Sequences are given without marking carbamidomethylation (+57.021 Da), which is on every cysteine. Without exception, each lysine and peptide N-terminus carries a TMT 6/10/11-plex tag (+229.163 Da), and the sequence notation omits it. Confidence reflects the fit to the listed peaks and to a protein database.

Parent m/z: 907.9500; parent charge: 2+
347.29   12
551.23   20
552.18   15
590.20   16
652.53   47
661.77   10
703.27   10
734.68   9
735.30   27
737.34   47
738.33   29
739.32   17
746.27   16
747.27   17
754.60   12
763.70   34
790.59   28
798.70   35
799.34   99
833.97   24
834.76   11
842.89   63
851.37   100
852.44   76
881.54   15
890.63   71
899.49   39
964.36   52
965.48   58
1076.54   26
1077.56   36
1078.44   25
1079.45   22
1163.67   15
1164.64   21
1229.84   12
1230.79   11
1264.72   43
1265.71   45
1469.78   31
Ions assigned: 347.29: y4 | 551.23: y6 +GF | 739.32: y8 +ST | 964.36: y10 +PQ | 1078.44: y11 +N | 590.20: b3 +SSW | 737.34: b4 +F | 851.37: b5 +N | 1076.54: b7 +PQ | 1163.67: b8 +S | 1264.72: b9 +T | 738.33: b4 13C
ID: SSWFNPQSTGFGASL, probability 99%
PTMs: only the fixed ones | Chemical formula: C80[13C]4H120N19[15N]O25 | Error: +0.9 ppm | Bonds covered: 7 of 14 | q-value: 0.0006 | From protein: DUF4203 domain-containing protein (PAPYR_6830, A0ABQ8UGZ8) | Protein positions: 275-289 | Protein's organism: Paratrimastix pyriformis | Neutral mass: 1813.885 Da | Peptide ends: one end was not made by the enzyme | Residues whose order the peaks leave open: S1-W3, P6-Q7, G10-F11, G12-L15

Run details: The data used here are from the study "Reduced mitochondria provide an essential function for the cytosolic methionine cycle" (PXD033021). The sample originates from Paratrimastix pyriformis. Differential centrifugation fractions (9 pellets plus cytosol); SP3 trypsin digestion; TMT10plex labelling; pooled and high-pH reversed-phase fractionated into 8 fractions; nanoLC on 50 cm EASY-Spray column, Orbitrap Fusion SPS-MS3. Experimental condition: material: cells; tmt channels: differential centrifugation subcellular fractions (LOPIT). The protease here was trypsin. MS instrument: Orbitrap Fusion | fragmentation: CID. Low-resolution MS/MS; allow 0.5 m/z on fragment masses.